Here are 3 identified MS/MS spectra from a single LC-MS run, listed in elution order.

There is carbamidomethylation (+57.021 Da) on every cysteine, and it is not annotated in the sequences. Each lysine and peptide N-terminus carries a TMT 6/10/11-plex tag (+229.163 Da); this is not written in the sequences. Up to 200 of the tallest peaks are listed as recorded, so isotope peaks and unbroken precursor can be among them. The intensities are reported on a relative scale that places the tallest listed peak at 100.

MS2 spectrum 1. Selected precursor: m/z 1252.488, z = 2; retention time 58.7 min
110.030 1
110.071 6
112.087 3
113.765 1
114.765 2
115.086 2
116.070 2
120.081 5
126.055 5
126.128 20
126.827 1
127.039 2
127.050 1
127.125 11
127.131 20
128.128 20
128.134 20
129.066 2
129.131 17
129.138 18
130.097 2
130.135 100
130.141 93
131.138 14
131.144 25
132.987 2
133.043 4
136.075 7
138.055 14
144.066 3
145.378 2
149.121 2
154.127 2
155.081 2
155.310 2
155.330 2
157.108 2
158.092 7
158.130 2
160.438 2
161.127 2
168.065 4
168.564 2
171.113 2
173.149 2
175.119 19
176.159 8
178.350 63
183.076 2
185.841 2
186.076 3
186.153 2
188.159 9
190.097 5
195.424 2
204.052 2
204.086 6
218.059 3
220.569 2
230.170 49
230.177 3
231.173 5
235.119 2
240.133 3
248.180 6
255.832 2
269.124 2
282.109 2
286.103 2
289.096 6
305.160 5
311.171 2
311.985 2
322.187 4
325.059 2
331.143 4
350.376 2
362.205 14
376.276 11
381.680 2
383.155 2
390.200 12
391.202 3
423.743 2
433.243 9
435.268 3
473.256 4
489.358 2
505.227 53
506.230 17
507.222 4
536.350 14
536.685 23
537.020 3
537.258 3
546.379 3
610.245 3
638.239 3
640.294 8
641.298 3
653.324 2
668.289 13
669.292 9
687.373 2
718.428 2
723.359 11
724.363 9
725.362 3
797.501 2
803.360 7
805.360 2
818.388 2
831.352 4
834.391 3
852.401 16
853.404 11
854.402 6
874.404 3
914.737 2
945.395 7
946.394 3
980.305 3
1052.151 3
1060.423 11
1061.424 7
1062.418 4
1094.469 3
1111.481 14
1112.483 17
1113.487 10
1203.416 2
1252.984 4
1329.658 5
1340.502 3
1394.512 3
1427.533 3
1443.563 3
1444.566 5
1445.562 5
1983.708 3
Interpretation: CDYYNDCGDGSDEAGCLFR selected as M+1 [99%]
Order not shown by the fragments: C7-D9, G10-D12, A14-C16
Peaks accounted for: 112.087 = immonium R-NH3, 120.081 = immonium F, 126.128 = reporter ion, 127.125 = reporter ion, 127.131 = reporter ion, 128.128 = reporter ion, 128.134 = reporter ion, 129.131 = reporter ion, 129.138 = reporter ion, 130.135 = reporter ion, 130.141 = reporter ion, 131.138 = reporter ion, 131.144 = reporter ion, 133.043 = immonium C(cam), 136.075 = immonium Y, 157.108 = y1-H2O, 158.092 = y1-NH3, 175.119 = y1, 230.170 = tag ion, 231.173 = tag ion isotope, 289.096 = internal AGC, 305.160 = y2-NH3, 322.187 = y2, 331.143 = internal GCL, 362.205 = a1, 390.200 = b1, 391.202 = b1 isotope, 435.268 = y3, 505.227 = b2, 506.230 = b2 isotope, 640.294 = a3, 641.298 = a3 isotope, 668.289 = b3, 669.292 = b3 isotope, 723.359 = y6, 724.363 = y6 isotope, 725.362 = y6 2nd isotope, 803.360 = a4, 831.352 = b4, 834.391 = y7-H2O, 852.401 = y7, 853.404 = y7 isotope, 854.402 = y7 2nd isotope, 945.395 = b5, 946.394 = b5 isotope, 1060.423 = b6, 1061.424 = b6 isotope, 1062.418 = b6 2nd isotope, 1111.481 = y10, 1112.483 = y10 isotope, 1113.487 = y10 2nd isotope, 1203.416 = b7-NH3, 1443.563 = y13, 1444.566 = y13 isotope, 1445.562 = y13 2nd isotope

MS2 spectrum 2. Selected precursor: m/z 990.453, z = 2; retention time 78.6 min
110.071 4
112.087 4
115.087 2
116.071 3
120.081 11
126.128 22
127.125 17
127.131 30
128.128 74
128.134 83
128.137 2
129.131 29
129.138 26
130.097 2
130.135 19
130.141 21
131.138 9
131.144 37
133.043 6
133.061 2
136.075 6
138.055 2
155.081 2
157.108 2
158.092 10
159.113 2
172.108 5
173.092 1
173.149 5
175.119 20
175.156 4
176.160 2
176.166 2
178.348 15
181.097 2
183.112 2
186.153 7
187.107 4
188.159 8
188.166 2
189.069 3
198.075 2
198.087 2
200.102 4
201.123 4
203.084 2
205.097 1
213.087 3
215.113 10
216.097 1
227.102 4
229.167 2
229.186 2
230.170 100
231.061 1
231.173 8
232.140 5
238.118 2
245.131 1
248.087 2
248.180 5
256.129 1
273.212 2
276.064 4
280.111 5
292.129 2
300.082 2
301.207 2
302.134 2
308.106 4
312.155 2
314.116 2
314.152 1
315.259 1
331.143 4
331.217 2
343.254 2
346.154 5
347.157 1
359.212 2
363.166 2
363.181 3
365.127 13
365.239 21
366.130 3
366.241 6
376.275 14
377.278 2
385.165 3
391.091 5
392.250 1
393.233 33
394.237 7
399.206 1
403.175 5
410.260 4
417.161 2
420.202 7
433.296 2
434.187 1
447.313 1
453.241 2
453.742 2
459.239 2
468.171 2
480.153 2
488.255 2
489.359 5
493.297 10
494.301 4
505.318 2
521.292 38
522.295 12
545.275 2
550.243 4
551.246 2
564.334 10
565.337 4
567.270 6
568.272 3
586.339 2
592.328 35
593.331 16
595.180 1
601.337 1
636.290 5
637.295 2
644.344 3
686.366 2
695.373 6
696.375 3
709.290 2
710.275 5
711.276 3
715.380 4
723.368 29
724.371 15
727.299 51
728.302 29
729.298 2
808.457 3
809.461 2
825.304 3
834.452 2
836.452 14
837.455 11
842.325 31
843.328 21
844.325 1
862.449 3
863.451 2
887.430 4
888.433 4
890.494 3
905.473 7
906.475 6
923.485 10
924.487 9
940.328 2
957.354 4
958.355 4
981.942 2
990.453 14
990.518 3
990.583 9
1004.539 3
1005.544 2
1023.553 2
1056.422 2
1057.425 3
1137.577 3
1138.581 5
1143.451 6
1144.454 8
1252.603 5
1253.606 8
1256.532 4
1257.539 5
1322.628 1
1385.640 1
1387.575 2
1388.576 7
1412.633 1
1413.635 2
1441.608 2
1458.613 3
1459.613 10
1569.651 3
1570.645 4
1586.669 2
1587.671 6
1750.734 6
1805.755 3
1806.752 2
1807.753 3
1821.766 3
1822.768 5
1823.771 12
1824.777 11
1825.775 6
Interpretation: YQAMLSVDDCFGMGR selected as M+1 [99%]
Order not shown by the fragments: none
Peaks accounted for: 112.087 = immonium R-NH3, 120.081 = immonium F, 126.128 = reporter ion, 127.125 = reporter ion, 127.131 = reporter ion, 128.128 = reporter ion, 128.134 = reporter ion, 128.137 = reporter ion, 129.131 = reporter ion, 129.138 = reporter ion, 130.135 = reporter ion, 130.141 = reporter ion, 131.138 = reporter ion, 131.144 = reporter ion, 133.043 = immonium C(cam), 136.075 = immonium Y, 157.108 = y1-H2O, 158.092 = y1-NH3, 159.113 = internal SV-CO, 172.108 = internal QA-CO, 175.119 = y1, 183.112 = internal LS-H2O, 187.107 = internal SV, 189.069 = internal GM, 200.102 = internal QA, 201.123 = internal LS, 203.084 = internal AM, 205.097 = internal FG, 215.113 = y2-NH3, 230.170 = tag ion, 231.061 = internal DD, 231.173 = tag ion isotope, 232.140 = y2, 245.131 = internal ML, 276.064 = internal DC, 280.111 = internal CF-CO, 302.134 = internal SVD, 308.106 = internal CF, 331.143 = internal QAM, 346.154 = y3-NH3, 347.157 = y3-NH3 isotope, 363.181 = y3, 365.127 = internal CFG, 365.239 = a1, 366.130 = internal CFG isotope, 366.241 = a1 isotope, 391.091 = internal DDC, 393.233 = b1, 394.237 = b1 isotope, 403.175 = y4-NH3, 417.161 = internal SVDD, 420.202 = y4, 480.153 = internal DCFG, 493.297 = a2, 494.301 = a2 isotope, 521.292 = b2, 522.295 = b2 isotope, 550.243 = y5-NH3, 551.246 = y5-NH3 isotope, 564.334 = a3, 565.337 = a3 isotope, 567.270 = y5, 568.272 = y5 isotope, 592.328 = b3, 593.331 = b3 isotope, 695.373 = a4, 696.375 = a4 isotope, 710.275 = y6-NH3, 711.276 = y6-NH3 isotope, 723.368 = b4, 724.371 = b4 isotope, 727.299 = y6, 728.302 = y6 isotope, 808.457 = a5, 809.461 = a5 isotope, 825.304 = y7-NH3, 836.452 = b5, 837.455 = b5 isotope, 842.325 = y7, 843.328 = y7 isotope, 844.325 = y7 2nd isotope, 905.473 = b6-H2O, 906.475 = b6-H2O isotope, 923.485 = b6, 924.487 = b6 isotope, 940.328 = y8-NH3, 957.354 = y8, 958.355 = y8 isotope, 1004.539 = b7-H2O, 1005.544 = b7-H2O isotope, 1056.422 = y9, 1057.425 = y9 isotope, 1137.577 = b8, 1138.581 = b8 isotope, 1143.451 = y10, 1144.454 = y10 isotope, 1252.603 = b9, 1253.606 = b9 isotope, 1256.532 = y11, 1257.539 = y11 isotope, 1387.575 = y12, 1388.576 = y12 isotope, 1412.633 = b10, 1413.635 = b10 isotope, 1458.613 = y13, 1459.613 = y13 isotope, 1569.651 = y14-NH3, 1570.645 = y14-NH3 isotope, 1586.669 = y14, 1587.671 = y14 isotope

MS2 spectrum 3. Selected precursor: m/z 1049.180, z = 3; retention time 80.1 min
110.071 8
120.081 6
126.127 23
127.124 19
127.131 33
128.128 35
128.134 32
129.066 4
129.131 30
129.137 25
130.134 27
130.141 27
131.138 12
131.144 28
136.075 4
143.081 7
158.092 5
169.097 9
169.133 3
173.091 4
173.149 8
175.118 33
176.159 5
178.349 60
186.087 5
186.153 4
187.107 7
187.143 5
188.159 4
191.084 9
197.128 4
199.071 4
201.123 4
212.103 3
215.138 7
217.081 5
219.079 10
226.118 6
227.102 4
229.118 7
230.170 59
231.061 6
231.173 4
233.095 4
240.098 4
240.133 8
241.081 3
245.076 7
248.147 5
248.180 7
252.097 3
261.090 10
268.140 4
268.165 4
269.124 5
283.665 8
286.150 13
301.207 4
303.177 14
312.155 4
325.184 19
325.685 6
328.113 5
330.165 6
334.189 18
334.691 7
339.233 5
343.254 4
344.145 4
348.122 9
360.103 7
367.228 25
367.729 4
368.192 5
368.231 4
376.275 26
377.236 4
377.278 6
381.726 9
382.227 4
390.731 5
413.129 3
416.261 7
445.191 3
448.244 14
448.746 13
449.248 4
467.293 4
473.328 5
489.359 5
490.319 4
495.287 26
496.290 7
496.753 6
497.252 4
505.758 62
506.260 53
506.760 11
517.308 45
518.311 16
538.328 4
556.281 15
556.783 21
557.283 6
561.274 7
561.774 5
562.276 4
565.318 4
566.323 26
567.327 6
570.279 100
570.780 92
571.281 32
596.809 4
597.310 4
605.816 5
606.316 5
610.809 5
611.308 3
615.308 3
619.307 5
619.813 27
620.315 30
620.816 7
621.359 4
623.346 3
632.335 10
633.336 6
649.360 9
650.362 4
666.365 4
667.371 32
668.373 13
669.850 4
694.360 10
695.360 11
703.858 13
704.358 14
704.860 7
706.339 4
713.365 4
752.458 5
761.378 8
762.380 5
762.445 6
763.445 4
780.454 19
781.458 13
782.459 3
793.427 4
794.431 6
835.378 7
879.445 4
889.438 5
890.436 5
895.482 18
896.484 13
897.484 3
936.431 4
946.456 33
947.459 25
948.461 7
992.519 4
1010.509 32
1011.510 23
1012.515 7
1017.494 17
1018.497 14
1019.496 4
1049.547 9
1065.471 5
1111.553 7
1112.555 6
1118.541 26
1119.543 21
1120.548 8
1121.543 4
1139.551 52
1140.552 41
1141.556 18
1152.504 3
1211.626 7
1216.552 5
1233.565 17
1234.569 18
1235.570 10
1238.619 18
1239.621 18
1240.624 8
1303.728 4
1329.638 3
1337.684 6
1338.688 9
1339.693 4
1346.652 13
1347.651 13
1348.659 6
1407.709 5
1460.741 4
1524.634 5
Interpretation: HQATIDDEVVSMEILDTAGQEDTIQR selected as M+2 [99%]
Order not shown by the fragments: S11-I14
Peaks accounted for: 110.071 = immonium H, 126.127 = reporter ion, 127.124 = reporter ion, 127.131 = reporter ion, 128.128 = reporter ion, 128.134 = reporter ion, 129.066 = internal AG, 129.131 = reporter ion, 129.137 = reporter ion, 130.134 = reporter ion, 130.141 = reporter ion, 131.138 = reporter ion, 131.144 = reporter ion, 158.092 = y1-NH3, 169.097 = internal VS-H2O, 173.091 = internal AT, 175.118 = y1, 186.087 = internal GQ, 187.107 = internal VS, 187.143 = internal TI-CO, 191.084 = internal SM-CO, 197.128 = internal TI-H2O, 199.071 = internal DT-H2O, 201.123 = internal ID-CO, 215.138 = internal TI, 217.081 = internal DT, 219.079 = internal SM, 229.118 = internal ID, 230.170 = tag ion, 231.061 = internal DD, 231.173 = tag ion isotope, 233.095 = internal ME-CO, 245.076 = internal DE, 248.147 = b2++, 261.090 = internal ME, 283.665 = b3++, 286.150 = y2-NH3, 303.177 = y2, 312.155 = internal TID-H2O, 325.184 = b4-H2O++, 325.685 = b4-H2O++ isotope, 330.165 = internal TID, 334.189 = b4++, 334.691 = b4++ isotope, 339.233 = a1, 344.145 = internal IDD, 348.122 = internal SME, 360.103 = internal DDE, 367.228 = b1, 368.231 = b1 isotope, 381.726 = b5-H2O++, 382.227 = b5-H2O++ isotope, 390.731 = b5++, 416.261 = y3, 445.191 = internal TIDD, 448.244 = b6++, 448.746 = b6++ isotope, 449.248 = b6++ 2nd isotope, 467.293 = a2, 495.287 = b2, 496.290 = b2 isotope, 496.753 = b7-H2O++, 497.252 = b7-H2O++ isotope, 505.758 = b7++, 506.260 = b7++ isotope, 506.760 = b7++ 2nd isotope, 517.308 = y4, 518.311 = y4 isotope, 538.328 = a3, 561.274 = b8-H2O++, 561.774 = b8-H2O++ isotope, 562.276 = b8-H2O++ 2nd isotope, 566.323 = b3, 567.327 = b3 isotope, 570.279 = b8++, 570.780 = b8++ isotope, 571.281 = b8++ 2nd isotope, 610.809 = b9-H2O++, 611.308 = b9-H2O++ isotope, 615.308 = y5-NH3, 619.813 = b9++, 620.315 = b9++ isotope, 620.816 = b9++ 2nd isotope, 632.335 = y5, 633.336 = y5 isotope, 649.360 = b4-H2O, 650.362 = b4-H2O isotope, 667.371 = b4, 668.373 = b4 isotope, 703.858 = b11-H2O++, 704.358 = b11-H2O++ isotope, 704.860 = b11-H2O++ 2nd isotope, 752.458 = a5, 761.378 = y6, 762.380 = y6 isotope, 762.445 = b5-H2O, 763.445 = b5-H2O isotope, 780.454 = b5, 781.458 = b5 isotope, 782.459 = b5 2nd isotope, 889.438 = y7, 890.436 = b14-H2O++, 895.482 = b6, 896.484 = b6 isotope, 897.484 = b6 2nd isotope, 946.456 = y8, 947.459 = y8 isotope, 948.461 = y8 2nd isotope, 1010.509 = b7, 1011.510 = b7 isotope, 1012.515 = b7 2nd isotope, 1017.494 = y9, 1018.497 = y9 isotope, 1019.496 = y9 2nd isotope, 1111.553 = a8, 1112.555 = a8 isotope, 1118.541 = y10, 1119.543 = y10 isotope, 1120.548 = y10 2nd isotope, 1121.543 = y10 3rd isotope, 1139.551 = b8, 1140.552 = b8 isotope, 1141.556 = b8 2nd isotope, 1216.552 = y11-NH3, 1233.565 = y11, 1234.569 = y11 isotope, 1235.570 = y11 2nd isotope, 1238.619 = b9, 1239.621 = b9 isotope, 1240.624 = b9 2nd isotope, 1337.684 = b10, 1338.688 = b10 isotope, 1339.693 = b10 2nd isotope, 1346.652 = y12, 1347.651 = y12 isotope, 1348.659 = y12 2nd isotope

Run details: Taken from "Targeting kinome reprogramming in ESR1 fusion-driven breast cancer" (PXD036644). The study's record names Homo sapiens and Mus musculus. The study profiles proteome, phosphoproteome and enriched kinome of estrogen receptor-positive breast cancer patient-derived xenograft tumors, including ESR1 fusion-driven models, to find kinase reprogramming that could be targeted. Tumors were compared in multiplexed TMT experiments with deep fractionation and by targeted kinobead assays. The sample: material: patient-derived xenograft tumor; clinical group: ER-positive breast cancer; fraction: 05. Proteolytic enzyme: trypsin. The fragmentation method was HCD, and the measurements were made on LTQ Orbitrap.